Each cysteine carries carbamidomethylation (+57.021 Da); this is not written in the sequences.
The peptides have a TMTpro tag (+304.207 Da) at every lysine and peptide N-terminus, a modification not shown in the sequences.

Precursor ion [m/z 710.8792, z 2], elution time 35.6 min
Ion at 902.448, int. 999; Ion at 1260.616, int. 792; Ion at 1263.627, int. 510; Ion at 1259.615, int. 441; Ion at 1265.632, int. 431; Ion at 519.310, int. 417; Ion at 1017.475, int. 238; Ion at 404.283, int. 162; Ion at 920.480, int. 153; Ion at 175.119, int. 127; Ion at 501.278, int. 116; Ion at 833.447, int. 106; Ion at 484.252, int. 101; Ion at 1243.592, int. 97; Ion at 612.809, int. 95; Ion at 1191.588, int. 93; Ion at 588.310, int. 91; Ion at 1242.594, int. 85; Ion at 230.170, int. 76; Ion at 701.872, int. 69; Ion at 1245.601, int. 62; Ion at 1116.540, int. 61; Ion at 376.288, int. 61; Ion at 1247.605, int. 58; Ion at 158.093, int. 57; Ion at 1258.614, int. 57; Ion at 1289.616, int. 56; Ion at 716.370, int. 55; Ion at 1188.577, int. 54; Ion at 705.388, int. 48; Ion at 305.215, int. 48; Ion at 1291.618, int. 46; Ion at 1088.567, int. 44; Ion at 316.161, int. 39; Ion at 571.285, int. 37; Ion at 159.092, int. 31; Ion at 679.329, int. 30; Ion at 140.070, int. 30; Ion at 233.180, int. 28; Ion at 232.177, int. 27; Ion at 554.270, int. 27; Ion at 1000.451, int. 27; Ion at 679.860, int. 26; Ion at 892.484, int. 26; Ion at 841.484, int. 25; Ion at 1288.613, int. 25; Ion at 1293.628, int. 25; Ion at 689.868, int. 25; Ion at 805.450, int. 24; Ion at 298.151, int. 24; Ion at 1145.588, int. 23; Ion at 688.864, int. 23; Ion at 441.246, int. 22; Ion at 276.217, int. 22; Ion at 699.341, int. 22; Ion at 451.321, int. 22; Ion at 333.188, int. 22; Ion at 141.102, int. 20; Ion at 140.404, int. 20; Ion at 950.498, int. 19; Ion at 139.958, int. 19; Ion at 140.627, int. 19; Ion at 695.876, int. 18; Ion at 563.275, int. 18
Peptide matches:
1) VDWQSPAGTR (prob. 99%)
Chemical formula: C56[13C]7H98N16[15N]2O19
Calculated mass: 1419.7431 Da
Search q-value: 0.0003
Organism: Mus musculus
Measured neutral mass: 1419.744 Da
Stretches of unproven order: P6-A7
Identified fragments: 175.119 -> y1 | 333.188 -> y3 | 501.278 -> y5 | 588.310 -> y6 | 716.370 -> y7 | 902.448 -> y8 | 1017.475 -> y9 | 404.283 -> b1 | 519.310 -> b2 | 705.388 -> b3 | 833.447 -> b4 | 920.480 -> b5 | 1088.567 -> b7 | 1145.588 -> b8 | 158.093 -> y1-NH3 | 316.161 -> y3-NH3 | 484.252 -> y5-NH3 | 571.285 -> y6-NH3 | 699.341 -> y7-NH3 | 1000.451 -> y9-NH3 | 376.288 -> a1 | 805.450 -> a4 | 892.484 -> a5 | 701.872 -> parent-H2O 2+ | 159.092 -> immonium W | 305.215 -> cleaved tag

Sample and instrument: Organism of origin: Mus musculus. The sample: extract: streptavidin-enriched biotinylated proteins; fraction: fraction 7. The proteins had been digested by trypsin. Spectra were acquired by HCD fragmentation.